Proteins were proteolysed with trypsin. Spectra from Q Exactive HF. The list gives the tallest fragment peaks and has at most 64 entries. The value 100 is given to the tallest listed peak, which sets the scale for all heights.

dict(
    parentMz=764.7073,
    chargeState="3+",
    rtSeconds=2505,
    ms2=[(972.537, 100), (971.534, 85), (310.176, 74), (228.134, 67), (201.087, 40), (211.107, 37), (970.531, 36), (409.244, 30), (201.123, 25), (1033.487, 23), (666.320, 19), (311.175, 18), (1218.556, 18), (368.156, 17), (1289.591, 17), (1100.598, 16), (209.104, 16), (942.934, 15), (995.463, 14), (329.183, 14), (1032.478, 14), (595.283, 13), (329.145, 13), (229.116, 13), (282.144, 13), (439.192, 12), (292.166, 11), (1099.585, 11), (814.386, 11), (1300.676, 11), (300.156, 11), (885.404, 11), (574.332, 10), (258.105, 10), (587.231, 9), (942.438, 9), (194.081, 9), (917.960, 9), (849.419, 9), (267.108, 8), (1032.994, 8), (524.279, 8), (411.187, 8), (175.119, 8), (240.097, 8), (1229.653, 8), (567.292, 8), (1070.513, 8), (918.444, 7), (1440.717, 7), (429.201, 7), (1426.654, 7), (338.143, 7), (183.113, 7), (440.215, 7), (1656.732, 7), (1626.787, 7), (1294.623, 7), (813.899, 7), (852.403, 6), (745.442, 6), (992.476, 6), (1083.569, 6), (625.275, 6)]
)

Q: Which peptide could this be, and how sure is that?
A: VQTEHAWFAARPSGTEDVYK
Match probability: 0.99

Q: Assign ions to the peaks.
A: 211.107 [b2-17], 228.134 [b2], 292.166 [y2-18], 310.176 [y2], 311.175 [b3-18], 329.183 [b3], 368.156 [int. TEH], 409.244 [y3], 439.192 [int. TEHA], 440.215 [b4-18], 524.279 [y4], 567.292 [y10-18^2], 587.231 [int. PSGTED], 595.283 [b5], 666.320 [b6], 813.899 [y14^2], 849.419 [y15^2], 852.403 [b7], 917.960 [y16^2], 942.438 [b17^2], 942.934 [b17^2 13C], 995.463 [y9], 1032.994 [y18^2], 1070.513 [b9], 1440.717 [y13], 1626.787 [y14]
Likely interfering peptide: EVAEQPEAVANTIR (2+), giving 175.119 [y1], 300.156 [b3], 429.201 [b4], 574.332 [y5], 970.531 [y9]